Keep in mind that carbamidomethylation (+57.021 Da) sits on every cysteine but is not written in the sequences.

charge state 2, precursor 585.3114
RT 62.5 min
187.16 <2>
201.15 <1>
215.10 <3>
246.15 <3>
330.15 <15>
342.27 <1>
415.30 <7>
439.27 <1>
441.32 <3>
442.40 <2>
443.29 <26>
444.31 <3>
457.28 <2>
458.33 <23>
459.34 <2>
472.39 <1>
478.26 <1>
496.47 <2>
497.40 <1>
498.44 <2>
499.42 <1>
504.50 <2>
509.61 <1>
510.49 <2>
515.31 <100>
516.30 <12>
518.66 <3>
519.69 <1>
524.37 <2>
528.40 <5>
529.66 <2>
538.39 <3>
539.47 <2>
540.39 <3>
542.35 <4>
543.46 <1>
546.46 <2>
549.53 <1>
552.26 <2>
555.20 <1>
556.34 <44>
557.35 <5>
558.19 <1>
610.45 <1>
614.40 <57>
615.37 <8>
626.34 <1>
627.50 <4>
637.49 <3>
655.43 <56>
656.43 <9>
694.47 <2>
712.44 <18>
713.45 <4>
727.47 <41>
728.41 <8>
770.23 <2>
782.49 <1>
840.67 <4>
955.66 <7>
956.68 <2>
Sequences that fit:
* DVDIIVGPDAR (high, 99%)
Mods: none
Elemental formula: C50H84N14O18
Mass error: -0.5 ppm
Bond coverage: 7 of 10
Protein match: Adenine phosphoribosyltransferase (apt, Q601D6)
Residues: 48-58
Taxon: Mesomycoplasma hyopneumoniae
Identified fragments:
187.16 <2> (a2)
201.15 <1> (unknown)
215.10 <3> (b2)
246.15 <3> (y2)
330.15 <15> (b3)
342.27 <1> (unknown)
415.30 <7> (a4)
439.27 <1> (unknown)
441.32 <3> (y4-NH3)
442.40 <2> (unknown)
443.29 <26> (b4)
444.31 <3> (b4 13C)
457.28 <2> (unknown)
458.33 <23> (y4)
459.34 <2> (y4 13C)
472.39 <1> (unknown)
478.26 <1> (unknown)
496.47 <2> (unknown)
497.40 <1> (unknown)
498.44 <2> (unknown)
499.42 <1> (unknown)
504.50 <2> (unknown)
509.61 <1> (unknown)
510.49 <2> (unknown)
515.31 <100> (y5)
516.30 <12> (y5 13C)
518.66 <3> (unknown)
519.69 <1> (unknown)
524.37 <2> (unknown)
528.40 <5> (unknown)
529.66 <2> (unknown)
538.39 <3> (b5-H2O)
539.47 <2> (unknown)
540.39 <3> (unknown)
542.35 <4> (unknown)
543.46 <1> (unknown)
546.46 <2> (unknown)
549.53 <1> (unknown)
552.26 <2> (unknown)
555.20 <1> (unknown)
556.34 <44> (b5)
557.35 <5> (b5 13C)
558.19 <1> (unknown)
610.45 <1> (unknown)
614.40 <57> (y6)
615.37 <8> (y6 13C)
626.34 <1> (unknown)
627.50 <4> (a6)
637.49 <3> (b6-H2O)
655.43 <56> (b6)
656.43 <9> (b6 13C)
694.47 <2> (unknown)
712.44 <18> (b7)
713.45 <4> (b7 13C)
727.47 <41> (y7)
728.41 <8> (y7 13C)
770.23 <2> (unknown)
782.49 <1> (unknown)
840.67 <4> (y8)
955.66 <7> (y9)
956.68 <2> (y9 13C)

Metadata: Organisms in this study: Mesomycoplasma hyopneumoniae 232 and Mycoplasma feriruminatoris. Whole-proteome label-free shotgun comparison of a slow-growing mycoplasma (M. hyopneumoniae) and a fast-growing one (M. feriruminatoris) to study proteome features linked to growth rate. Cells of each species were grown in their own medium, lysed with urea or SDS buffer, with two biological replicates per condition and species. Sample conditions: strain: 232; material: cells; medium: Hayflick medium without glucose with 0.5% sodium pyruvate; time: 48 h growth. Digestion was done with trypsin. Measured on LTQ Orbitrap Velos (CID). Fragments were measured at unit resolution, so match them within 0.5 m/z.